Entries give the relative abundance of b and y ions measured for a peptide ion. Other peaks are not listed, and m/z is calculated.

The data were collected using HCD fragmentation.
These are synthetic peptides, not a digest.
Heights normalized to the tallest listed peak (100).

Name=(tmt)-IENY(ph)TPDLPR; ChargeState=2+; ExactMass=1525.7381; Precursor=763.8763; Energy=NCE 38
175.119, 28% y1; 272.172, 42% y2; 343.254, 24% b1; 385.256, 100% y3; 472.297, 19% b2; 500.283, 2% y4;
586.340, 12% b3; 597.336, 11% y5; 698.383, 4% y6; 829.369, 12% b4; 930.417, 13% b5; 941.413, 2% y7;
1055.456, 6% y8; 1142.497, 35% b7; 1184.498, 3% y9; 1255.581, 6% b8

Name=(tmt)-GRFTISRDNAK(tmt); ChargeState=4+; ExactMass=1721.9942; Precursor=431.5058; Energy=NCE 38
222.150, 39% b2^2; 287.192, 9% b1; 346.208, 7% b4^2; 349.880, 7% b7^3; 376.276, 100% y1; 388.223, 25% b8^3;
402.750, 11% b5^2; 416.746, 5% y5^2; 446.266, 22% b6^2; 447.313, 35% y2; 449.916, 4% b10^3; 460.262, 69% y6^2;
516.804, 59% y7^2; 561.356, 18% y3; 567.327, 40% y8^2; 581.830, 10% b8^2; 640.862, 23% y9^2; 674.370, 18% b10^2;
676.383, 13% y4

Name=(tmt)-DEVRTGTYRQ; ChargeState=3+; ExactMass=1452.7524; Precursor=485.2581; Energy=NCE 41
147.076, 9% y1; 303.178, 2% y2; 345.197, 52% b1; 365.208, 11% b4^2; 444.243, 6% b6^2; 466.241, 11% y3;
474.240, 100% b2; 490.767, 25% y8^2; 494.767, 22% b7^2; 555.289, 18% y9^2; 567.289, 12% y4; 573.308, 26% b3;
576.298, 16% b8^2; 624.310, 33% y5; 725.358, 38% y6; 988.526, 3% b7

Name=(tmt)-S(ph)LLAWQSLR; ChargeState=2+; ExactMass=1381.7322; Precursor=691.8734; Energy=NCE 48
175.119, 100% y1; 288.203, 18% y2; 375.235, 14% y3; 397.169, 19% b1; 503.294, 9% y4; 510.253, 2% b2;
623.337, 16% b3; 689.373, 8% y5; 694.374, 12% b4; 760.410, 17% y6; 873.494, 9% y7; 986.578, 5% y8

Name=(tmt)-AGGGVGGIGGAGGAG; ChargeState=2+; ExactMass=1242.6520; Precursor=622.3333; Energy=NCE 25
147.076, 17% y2; 204.098, 12% y3; 261.119, 36% y4; 301.207, 3% b1; 332.156, 12% y5; 389.178, 15% y6;
415.250, 3% b3; 446.199, 44% y7; 472.272, 5% b4; 559.283, 5% y8; 571.340, 39% b5; 616.305, 3% y9;
628.362, 19% b6; 673.326, 8% y10; 685.383, 47% b7; 798.467, 100% b8; 855.489, 34% b9; 912.510, 24% b10;
983.547, 41% b11; 1040.569, 15% b12; 1097.590, 7% b13

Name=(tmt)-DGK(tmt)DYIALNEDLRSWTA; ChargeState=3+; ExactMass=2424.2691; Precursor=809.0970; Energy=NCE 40
191.103, 4% y2; 345.197, 16% b1; 380.242, 3% b3^2; 402.219, 2% b2; 437.755, 100% b4^2; 519.287, 38% b5^2;
575.829, 31% b6^2; 611.348, 35% b7^2; 620.315, 3% y5; 667.890, 10% b8^2; 724.911, 6% b9^2; 733.399, 56% y6;
789.432, 2% b10^2; 846.946, 15% b11^2; 848.426, 6% y7; 874.503, 6% b4; 903.488, 2% b12^2; 977.469, 3% y8;
1037.567, 3% b5; 1041.047, 3% y16^2; 1091.512, 7% y9; 1150.651, 2% b6; 1204.596, 6% y10; 1221.688, 2% b7;
1275.633, 7% y11; 1388.717, 3% y12; 1551.780, 5% y13; 1666.807, 1% y14

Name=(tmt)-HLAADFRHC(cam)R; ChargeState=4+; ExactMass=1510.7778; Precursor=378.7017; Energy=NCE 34
175.119, 21% y1; 184.118, 16% b1^2; 236.608, 3% y3^2; 240.660, 11% b2^2; 276.179, 10% b3^2; 311.697, 2% b4^2;
314.658, 2% y4^2; 335.150, 6% y2; 367.229, 91% b1; 369.211, 4% b5^2; 388.193, 100% y5^2; 445.706, 10% y6^2;
472.209, 13% y3; 480.313, 12% b2; 481.225, 26% y7^2; 516.743, 43% y8^2; 551.350, 2% b3; 573.285, 8% y9^2

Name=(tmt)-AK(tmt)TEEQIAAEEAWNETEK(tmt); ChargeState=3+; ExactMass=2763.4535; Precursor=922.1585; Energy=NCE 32
301.207, 3% b1; 329.736, 2% b2^2; 376.276, 34% y1; 380.260, 3% b3^2; 444.781, 10% b4^2; 505.318, 23% y2;
509.303, 19% b5^2; 518.269, 2% y6^2; 573.332, 91% b6^2; 606.366, 42% y3; 629.874, 77% b7^2; 658.465, 2% b2;
665.393, 100% b8^2; 700.911, 60% b9^2; 735.409, 27% y4; 759.513, 1% b3; 765.432, 57% b10^2; 829.954, 67% b11^2;
849.452, 47% y5; 865.472, 54% b12^2; 888.555, 2% b4; 958.512, 4% b13^2; 1015.533, 5% b14^2; 1017.598, 4% b5;
1035.531, 26% y6; 1080.055, 4% b15^2; 1106.568, 14% y7; 1145.657, 6% b6; 1235.611, 8% y8; 1258.741, 4% b7;
1329.778, 4% b8; 1364.653, 4% y9; 1400.815, 2% b9; 1435.690, 4% y10; 1506.727, 3% y11

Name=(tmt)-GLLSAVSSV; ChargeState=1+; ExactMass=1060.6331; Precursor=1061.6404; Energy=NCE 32
287.192, 14% b1; 292.150, 1% y3; 400.276, 52% b2; 513.360, 59% b3; 600.392, 67% b4; 671.429, 100% b5;
770.497, 73% b6; 857.529, 29% b7; 944.561, 11% b8

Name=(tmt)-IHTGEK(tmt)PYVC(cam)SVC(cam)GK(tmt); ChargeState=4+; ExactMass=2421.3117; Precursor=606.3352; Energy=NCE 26
291.184, 1% b3^2; 297.168, 27% y3^2; 346.702, 6% y4^2; 375.566, 3% b6^3; 376.276, 13% y1; 384.216, 2% b5^2;
390.218, 1% y5^2; 407.917, 2% b7^3; 433.297, 42% y2; 462.271, 13% b8^3; 470.233, 3% y6^2; 480.313, 3% b2;
495.294, 22% b9^3; 548.638, 22% b10^3; 562.845, 27% b6^2; 577.648, 28% b11^3; 593.328, 100% y3; 610.671, 10% b12^3;
649.825, 3% y9^2; 664.015, 8% b13^3; 683.022, 3% b14^3; 692.396, 13% y4; 692.903, 8% b8^2; 742.437, 24% b9^2;
767.425, 2% b5; 779.428, 9% y5; 822.453, 11% b10^2; 865.969, 23% b11^2; 915.503, 20% b12^2; 939.459, 4% y6